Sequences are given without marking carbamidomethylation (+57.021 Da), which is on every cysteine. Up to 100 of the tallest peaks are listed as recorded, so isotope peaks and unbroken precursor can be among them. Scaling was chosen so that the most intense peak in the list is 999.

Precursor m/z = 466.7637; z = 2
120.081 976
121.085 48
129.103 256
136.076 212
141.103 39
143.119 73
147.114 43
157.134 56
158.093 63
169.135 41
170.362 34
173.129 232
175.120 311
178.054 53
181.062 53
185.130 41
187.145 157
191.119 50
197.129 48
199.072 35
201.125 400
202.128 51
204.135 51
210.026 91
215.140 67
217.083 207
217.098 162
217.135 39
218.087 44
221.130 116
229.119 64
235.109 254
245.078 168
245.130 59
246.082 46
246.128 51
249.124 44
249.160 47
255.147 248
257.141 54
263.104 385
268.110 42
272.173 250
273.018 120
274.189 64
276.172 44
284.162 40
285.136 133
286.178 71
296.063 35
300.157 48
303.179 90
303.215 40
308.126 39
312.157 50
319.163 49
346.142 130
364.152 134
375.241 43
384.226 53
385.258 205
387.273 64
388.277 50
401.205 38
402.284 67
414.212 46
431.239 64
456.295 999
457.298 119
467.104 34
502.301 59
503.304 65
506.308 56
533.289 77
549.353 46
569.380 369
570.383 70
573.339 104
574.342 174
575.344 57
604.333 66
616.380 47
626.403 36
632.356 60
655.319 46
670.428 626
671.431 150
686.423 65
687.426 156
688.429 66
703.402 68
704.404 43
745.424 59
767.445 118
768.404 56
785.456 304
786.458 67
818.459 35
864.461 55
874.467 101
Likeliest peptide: FDTLAIPR
How sure: 99%
Other contenders: nothing close
Modifications: none
Molecular formula: C43H69N11O12
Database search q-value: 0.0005
Protein: Nicotinate-nucleotide--dimethylbenzimidazole phosphoribosyltransferase (cobT, A0A2C9CHM9)
Residues: 33-40
Observed mass: 931.513 Da
Fragment assignments:
175.120: y1
272.173: y2
385.258: y3
456.295: y4
569.380: y5
670.428: y6
785.456: y7
263.104: b2
364.152: b3
158.093: y1-17
255.147: y2-17
767.445: y7-18
384.226: y7-18^2
346.142: b3-18
235.109: a2
157.134: int. LA-28
185.130: int. LA
187.145: int. TL-28
197.129: int. TL-18
199.072: int. DT-18
215.140: int. TL
217.083: int. DT
286.178: int. TLA
401.205: int. DTLA
120.081: imm. F
121.085: imm. F isotope
218.087: int. DT isotope
457.298: y4 isotope
570.383: y5 isotope
671.431: y6 isotope
786.458: y7 isotope

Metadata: Sample organism: Candidatus Kuenenia stuttgartensis. The sample: run type: fraction series; strain: CSTR1; material: cell extract; extract: size exclusion fraction F17 (0.5 mL); fraction: F17. Protease used: trypsin. MS2 spectra: HCD, acquired on Orbitrap Fusion.